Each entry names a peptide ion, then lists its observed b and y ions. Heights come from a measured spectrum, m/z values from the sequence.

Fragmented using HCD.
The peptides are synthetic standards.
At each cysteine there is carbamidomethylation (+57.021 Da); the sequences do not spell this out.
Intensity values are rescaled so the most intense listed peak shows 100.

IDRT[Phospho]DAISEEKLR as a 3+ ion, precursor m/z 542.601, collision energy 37
175.119	16 y1
273.174	2 y4 2+
288.203	10 y2
337.695	1 y5 2+
341.134	8 b5 2+
376.652	1 b6 2+
381.211	14 y6 2+
385.219	3 b3
416.298	18 y3
437.753	2 y7 2+
473.272	1 y8 2+
541.232	3 b9 2+
545.341	33 y4
566.233	2 b4
674.383	26 y5
681.260	26 b5
752.297	47 b6
756.856	2 y12 2+
761.415	100 y6
865.382	5 b7
874.499	8 y7

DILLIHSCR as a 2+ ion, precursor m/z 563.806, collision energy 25
175.119	10 y1
229.118	46 b2
280.124	3 y4 2+
335.150	6 y2
336.666	14 y5 2+
342.202	72 b3
393.208	31 y6 2+
422.182	34 y3
449.750	85 y7 2+
455.286	49 b4
506.292	17 y8 2+
559.241	100 y4
568.370	15 b5
672.325	85 y5
705.429	12 b6
785.409	53 y6
792.461	10 b7
898.493	27 y7

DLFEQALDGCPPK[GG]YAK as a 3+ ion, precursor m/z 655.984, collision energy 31
147.113	7 y1
218.150	4 y2
229.118	28 b2
360.706	1 y5 2+
376.187	8 b3
381.213	7 y3
409.232	37 y6 2+
489.247	3 y7 2+
505.229	4 b4
517.758	1 y8 2+
575.271	2 y9 2+
623.351	4 y4
631.814	3 y10 2+
633.288	1 b5
667.332	3 y11 2+
704.325	11 b6
720.404	22 y5
731.361	4 y12 2+
795.883	2 y13 2+
817.457	100 y6
869.417	4 y14 2+
977.487	6 y7
1034.509	17 y8
1149.536	19 y9
1262.620	7 y10
1333.657	6 y11

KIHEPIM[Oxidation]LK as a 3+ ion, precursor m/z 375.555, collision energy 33
147.113	68 y1
190.126	8 b3 2+
242.186	17 b2
254.648	6 b4 2+
260.197	47 y2
303.174	9 b5 2+
309.188	38 y5 2+
359.716	9 b6 2+
379.245	67 b3
407.232	100 y3
442.239	20 y7 2+
489.776	5 b8 2+
498.781	4 y8 2+
508.288	15 b4
520.316	51 y4
605.341	3 b5
617.369	70 y5
718.425	3 b6
746.412	9 y6

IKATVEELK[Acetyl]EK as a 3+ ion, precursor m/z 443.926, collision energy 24
147.113	25 y1
242.186	5 b2
257.173	4 b5 2+
276.155	51 y2
280.176	21 y4 2+
321.695	8 b6 2+
386.216	4 b7 2+
409.219	4 y6 2+
414.271	7 b4
446.261	100 y3
513.340	19 b5
559.345	82 y4
608.843	55 y10 2+
642.382	29 b6
688.388	81 y5
771.425	44 b7
817.430	34 y6

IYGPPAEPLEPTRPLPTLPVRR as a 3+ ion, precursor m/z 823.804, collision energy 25
175.119	24 y1
277.155	15 b2
334.176	18 b3
599.319	6 b6
701.936	18 y12 2+
728.361	13 b7
822.999	3 y14 2+
838.526	5 y7
871.525	100 y15 2+
936.047	18 y16 2+
971.565	16 y17 2+
1020.092	73 y18 2+
1067.541	8 b10
1068.618	16 y19 2+
1097.129	61 y20 2+
1178.660	8 y21 2+

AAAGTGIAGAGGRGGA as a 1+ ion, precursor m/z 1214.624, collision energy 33
271.140	3 b4
360.199	4 y4
372.188	3 b5
417.220	7 y5
429.209	13 b6
474.242	11 y6
542.293	13 b7
545.279	7 y7
602.300	16 y8
613.330	8 b8
670.352	9 b9
673.338	15 y9
741.389	8 b10
786.422	5 y10
798.410	5 b11
843.443	17 y11
944.491	7 y12
1001.512	9 y13
1011.533	42 b13
1068.554	6 b14
1072.549	7 y14
1125.576	11 b15
1143.587	100 y15

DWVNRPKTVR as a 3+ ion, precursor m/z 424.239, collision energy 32
175.119	7 y1
300.695	1 y5 2+
302.114	10 b2
375.235	2 y3
378.746	3 y6 2+
435.767	33 y7 2+
485.301	100 y8 2+
578.341	3 y9 2+
600.383	5 y5

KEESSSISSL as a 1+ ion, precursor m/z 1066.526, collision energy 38
219.134	23 y2
258.145	86 b2
306.166	18 y3
387.187	82 b3
474.219	100 b4
561.251	68 b5
648.284	86 b6
761.368	36 b7
848.400	18 b8

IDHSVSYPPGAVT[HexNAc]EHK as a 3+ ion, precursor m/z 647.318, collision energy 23
147.113	4 y1
284.172	7 y2
366.177	8 b3
450.217	6 b8 2+
453.209	13 b4
552.278	28 b5
639.310	20 b6
802.373	100 b7

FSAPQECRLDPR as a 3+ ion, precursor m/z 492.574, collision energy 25
175.119	3 y1
235.108	12 b2
272.172	100 y2
306.145	1 b3
473.232	1 y7 2+
537.261	2 y8 2+
585.788	39 y9 2+
602.774	8 b10 2+
621.306	31 y10 2+
664.822	33 y11 2+

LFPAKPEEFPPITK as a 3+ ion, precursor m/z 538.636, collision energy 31
147.113	11 y1
248.160	19 y2
261.160	27 b2
278.179	11 y5 2+
351.713	2 y6 2+
458.297	12 y4
529.282	17 y9 2+
555.350	55 y5
593.329	32 y10 2+
628.848	8 y11 2+
677.374	100 y12 2+
702.419	11 y6
750.909	7 y13 2+
831.461	3 y7
960.504	5 y8
1057.556	94 y9
1059.551	9 b9
1185.651	2 y10

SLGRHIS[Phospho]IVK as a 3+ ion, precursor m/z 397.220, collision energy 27
147.113	100 y1
201.123	83 b2
246.181	25 y2
276.156	15 b5 2+
320.177	10 y5 2+
332.698	13 b6 2+
414.246	14 b4
416.197	13 b7 2+
495.268	51 y8 2+
522.273	6 b9 2+
526.264	8 y4
551.305	52 b5
551.810	7 y9 2+
664.389	8 b6